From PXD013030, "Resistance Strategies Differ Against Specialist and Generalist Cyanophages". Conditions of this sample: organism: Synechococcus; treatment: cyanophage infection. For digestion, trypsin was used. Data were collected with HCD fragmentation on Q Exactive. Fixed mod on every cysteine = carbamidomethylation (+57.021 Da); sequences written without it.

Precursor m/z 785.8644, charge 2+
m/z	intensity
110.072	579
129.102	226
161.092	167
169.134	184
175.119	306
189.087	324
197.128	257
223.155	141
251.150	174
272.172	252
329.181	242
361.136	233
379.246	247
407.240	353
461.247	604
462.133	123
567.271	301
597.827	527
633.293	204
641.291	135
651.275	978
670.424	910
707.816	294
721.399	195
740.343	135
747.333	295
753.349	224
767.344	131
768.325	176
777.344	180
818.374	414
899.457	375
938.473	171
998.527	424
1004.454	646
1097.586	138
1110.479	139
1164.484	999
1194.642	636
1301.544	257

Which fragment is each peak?
immonium H: 110.072
a2: 129.102
y1: 175.119
internal-LH-CO: 223.155
internal-LH: 251.150
a4: 379.246
b4: 407.240
y4: 461.247
b5: 567.271
y6: 633.293
y11 2+: 651.275
y12 2+: 707.816
y7: 747.333
b6: 753.349
prec-NH3 2+: 777.344
y8: 818.374
y9: 1004.454
b10: 1110.479
y10: 1164.484
y11: 1301.544

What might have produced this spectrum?
1) GVLHCWANGDGTQR [0.99]

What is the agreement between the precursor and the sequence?
Against the calculated m/z of 785.8626, the error is +2.3 ppm.

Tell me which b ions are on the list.
b4, b5, b6 and b10.